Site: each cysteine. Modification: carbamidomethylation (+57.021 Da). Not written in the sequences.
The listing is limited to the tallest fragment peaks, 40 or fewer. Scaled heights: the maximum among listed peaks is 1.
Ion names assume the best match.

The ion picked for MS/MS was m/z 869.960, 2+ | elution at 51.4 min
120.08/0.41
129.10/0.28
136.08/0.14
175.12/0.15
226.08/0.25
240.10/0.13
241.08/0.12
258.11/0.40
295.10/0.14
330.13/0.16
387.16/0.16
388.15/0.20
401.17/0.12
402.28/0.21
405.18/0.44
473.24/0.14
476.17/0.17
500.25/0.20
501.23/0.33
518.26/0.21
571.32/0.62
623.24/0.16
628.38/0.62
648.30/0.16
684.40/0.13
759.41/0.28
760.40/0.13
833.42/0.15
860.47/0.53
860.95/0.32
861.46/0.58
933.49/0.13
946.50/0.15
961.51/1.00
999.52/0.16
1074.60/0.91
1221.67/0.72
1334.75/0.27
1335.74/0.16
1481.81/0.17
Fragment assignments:
* 120.08 = immonium F
* 129.10 = y(1)-H2O
* 240.10 = b(2)-H2O
* 241.08 = b(2)-NH3
* 258.11 = b(2)
* 387.16 = b(3)-H2O
* 388.15 = b(3)-NH3
* 402.28 = y(3)
* 405.18 = b(3)
* 500.25 = b(4)-H2O
* 501.23 = b(4)-NH3
* 518.26 = b(4)
* 628.38 = y(5)
* 648.30 = b(5)-NH3
* 759.41 = y(6)
* 760.40 = b(6)-H2O
* 860.47 = y(7)
* 860.95 = p-H2O++
* 861.46 = p-NH3++
* 961.51 = y(8)
* 1074.60 = y(9)
* 1221.67 = y(10)
* 1334.75 = y(11)
* 1481.81 = y(12)
Candidate peptides: {"QEFLFLTTMPEVRK": 0.99}
Formula: C80H127N19O22S
Calculated mass: 1737.9124 Da
Explained intensity: 75%
Cleavages seen: 9 of 13
Species: Homo sapiens
Stretches of unproven order: Q1-E2, P10-E11, V12-K14

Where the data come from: Sampled organism(s): Homo sapiens. Proteins were subjected to digestion with trypsin. How were the ions fragmented? By HCD.